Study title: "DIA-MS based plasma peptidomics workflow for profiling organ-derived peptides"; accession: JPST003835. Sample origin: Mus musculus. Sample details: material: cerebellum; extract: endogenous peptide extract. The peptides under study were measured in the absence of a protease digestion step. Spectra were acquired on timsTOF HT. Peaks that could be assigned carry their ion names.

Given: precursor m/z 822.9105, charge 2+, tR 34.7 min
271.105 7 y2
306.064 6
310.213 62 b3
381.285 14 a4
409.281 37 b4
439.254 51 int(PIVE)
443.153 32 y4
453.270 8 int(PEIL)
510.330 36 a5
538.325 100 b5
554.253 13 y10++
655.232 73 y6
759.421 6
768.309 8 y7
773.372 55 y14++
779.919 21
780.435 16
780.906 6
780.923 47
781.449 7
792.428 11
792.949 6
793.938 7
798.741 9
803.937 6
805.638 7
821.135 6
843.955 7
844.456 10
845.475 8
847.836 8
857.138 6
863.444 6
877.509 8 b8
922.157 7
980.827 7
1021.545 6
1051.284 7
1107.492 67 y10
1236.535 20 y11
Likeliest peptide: VPIVEPEILPDGDHD
Estimated probability: 0.99
Error: +1.3 ppm
Share of listed intensity explained: 72%
Bond coverage: 8 of 14